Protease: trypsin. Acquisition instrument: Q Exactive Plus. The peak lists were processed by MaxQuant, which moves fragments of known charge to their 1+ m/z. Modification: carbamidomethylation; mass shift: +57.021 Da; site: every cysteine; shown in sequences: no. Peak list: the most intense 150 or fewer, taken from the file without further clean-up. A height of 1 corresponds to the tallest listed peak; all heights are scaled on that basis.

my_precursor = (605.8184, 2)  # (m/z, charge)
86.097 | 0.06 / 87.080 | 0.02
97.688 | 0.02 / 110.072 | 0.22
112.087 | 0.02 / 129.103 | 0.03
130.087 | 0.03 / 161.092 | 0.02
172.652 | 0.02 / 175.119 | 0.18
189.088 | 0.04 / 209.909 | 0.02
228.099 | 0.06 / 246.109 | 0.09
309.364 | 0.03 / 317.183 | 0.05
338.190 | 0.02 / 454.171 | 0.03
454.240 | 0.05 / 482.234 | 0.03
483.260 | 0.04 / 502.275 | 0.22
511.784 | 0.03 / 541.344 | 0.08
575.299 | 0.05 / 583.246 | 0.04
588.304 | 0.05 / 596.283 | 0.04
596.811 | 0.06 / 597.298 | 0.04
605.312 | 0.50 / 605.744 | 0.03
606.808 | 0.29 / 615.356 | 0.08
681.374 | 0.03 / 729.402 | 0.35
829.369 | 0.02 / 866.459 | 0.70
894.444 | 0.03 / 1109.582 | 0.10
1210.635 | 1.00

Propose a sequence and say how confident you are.
TSGVHNIGQAAR
Probability: 0.99

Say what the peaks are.
86.097 -> immonium L/I | 110.072 -> immonium H | 112.087 -> immonium R-NH3 | 161.092 -> a2 | 175.119 -> y1 | 189.088 -> b2 | 228.099 -> b3-H2O | 246.109 -> b3 | 454.240 -> a5 | 482.234 -> b5 | 502.275 -> y5 | 511.784 -> y10^2 | 596.283 -> b6 | 596.811 -> precursor-H2O^2 | 597.298 -> precursor-NH3^2 | 615.356 -> y6 | 729.402 -> y7 | 866.459 -> y8 | 894.444 -> b9 | 1109.582 -> y11 | 1210.635 -> precursor

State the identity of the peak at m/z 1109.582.
The ion y11 gives the peak at m/z 1109.582; it corresponds to the last 11 residues (SGVHNIGQAAR), charge 1+.